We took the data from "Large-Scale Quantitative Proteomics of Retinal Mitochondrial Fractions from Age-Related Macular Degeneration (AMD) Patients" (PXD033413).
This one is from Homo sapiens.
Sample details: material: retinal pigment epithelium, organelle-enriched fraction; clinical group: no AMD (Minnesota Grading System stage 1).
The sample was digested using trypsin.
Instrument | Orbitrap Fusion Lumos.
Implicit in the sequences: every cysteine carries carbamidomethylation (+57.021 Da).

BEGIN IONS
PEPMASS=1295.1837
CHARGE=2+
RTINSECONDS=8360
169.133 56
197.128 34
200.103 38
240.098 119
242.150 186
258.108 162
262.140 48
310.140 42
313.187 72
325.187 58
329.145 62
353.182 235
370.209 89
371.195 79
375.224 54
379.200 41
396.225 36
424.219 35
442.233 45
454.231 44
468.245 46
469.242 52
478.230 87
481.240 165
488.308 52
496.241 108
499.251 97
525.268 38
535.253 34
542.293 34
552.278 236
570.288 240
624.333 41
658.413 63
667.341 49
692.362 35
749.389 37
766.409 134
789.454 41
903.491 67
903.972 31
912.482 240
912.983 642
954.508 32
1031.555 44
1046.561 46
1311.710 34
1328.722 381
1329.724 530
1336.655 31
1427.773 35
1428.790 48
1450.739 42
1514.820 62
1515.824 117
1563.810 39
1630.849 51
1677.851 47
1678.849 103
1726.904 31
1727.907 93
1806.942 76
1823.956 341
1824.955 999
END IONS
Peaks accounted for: y2 (262.140) | y3 (375.224) | y4 (488.308) | y6 (658.413) | y7 (789.454) | y8 (903.491) | y9 (1031.555) | y12 (1328.722) | y14 (1514.820) | y16 (1726.904) | y17 (1823.956) | y17++ (912.482) | b2 (258.108) | b3 (371.195) | b4 (499.251) | b5 (570.288) | b6 (667.341) | b7 (766.409) | y17-NH3 (1806.942) | y17-NH3++ (903.972) | b2-H2O (240.098) | b3-H2O (353.182) | b4-H2O (481.240) | b5-H2O (552.278) | b7-NH3 (749.389) | a5 (542.293) | int. PV-CO (169.133) | int. PV (197.128) | int. QA (200.103) | int. QL (242.150) | int. PPD (310.140) | int. LQA (313.187) | int. QLQ (370.209) | int. QAPV (396.225) | int. PPDSV (496.241) | y12 isotope (1329.724)
Rank 1: EQLQAPVPPDSVPSLQNMGLLLDK (confidence 0.99)
Mods: none; Chemical formula: C114H189N29O37S; Theoretical neutral mass: 2588.3520 Da; Precursor error: +0.3 ppm; Share of listed intensity explained: 59%; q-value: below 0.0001; Source protein: Pre-B-cell leukemia transcription factor-interacting protein 1 (PBXIP1, Q96AQ6); Residues: 251-274; Protein's organism: Homo sapiens; Order not fixed by the main ion series: E1-Q2, P9-D10, S11-V12, P13-L15, G19-L20, D23-K24